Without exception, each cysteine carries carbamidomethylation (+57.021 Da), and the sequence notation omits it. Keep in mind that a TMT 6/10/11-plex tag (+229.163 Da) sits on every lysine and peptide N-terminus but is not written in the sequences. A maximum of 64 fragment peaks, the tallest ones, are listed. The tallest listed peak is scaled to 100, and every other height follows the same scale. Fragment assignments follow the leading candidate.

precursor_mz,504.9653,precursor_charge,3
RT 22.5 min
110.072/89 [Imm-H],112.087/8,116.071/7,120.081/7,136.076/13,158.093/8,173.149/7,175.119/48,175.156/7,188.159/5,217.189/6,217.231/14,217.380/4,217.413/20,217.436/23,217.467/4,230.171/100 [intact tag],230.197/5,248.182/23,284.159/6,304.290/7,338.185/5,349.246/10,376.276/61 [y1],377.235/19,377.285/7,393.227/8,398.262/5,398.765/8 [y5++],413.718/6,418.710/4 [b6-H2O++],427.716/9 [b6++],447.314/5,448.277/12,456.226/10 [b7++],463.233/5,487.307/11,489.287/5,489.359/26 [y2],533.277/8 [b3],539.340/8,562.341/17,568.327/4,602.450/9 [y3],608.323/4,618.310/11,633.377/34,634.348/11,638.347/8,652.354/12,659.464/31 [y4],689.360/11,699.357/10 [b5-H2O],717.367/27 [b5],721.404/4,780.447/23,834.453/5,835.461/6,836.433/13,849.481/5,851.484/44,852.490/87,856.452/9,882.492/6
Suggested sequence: ESSPSHGLLK (near certain)
PTMs: only the fixed ones
Molecular formula: C61[13C]8H115N15[15N]2O20
Monoisotopic mass: 1511.8713 Da
Backbone bonds with an ion: 6 of 9
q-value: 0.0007
Source protein: Deubiquitinating protein VCPIP1 (Vcpip1, Q8CF97)
Measured neutral mass: 1511.874 Da

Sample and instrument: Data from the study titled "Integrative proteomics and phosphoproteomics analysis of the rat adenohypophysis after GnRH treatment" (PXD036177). Species of origin: Rattus norvegicus. Recorded for this sample: material: adenohypophysis; multiplexed conditions: negative control and GnRH (gonadorelin) treated. Cleavage enzyme: trypsin. Instrument used: Q Exactive HF. Fragmentation used: HCD.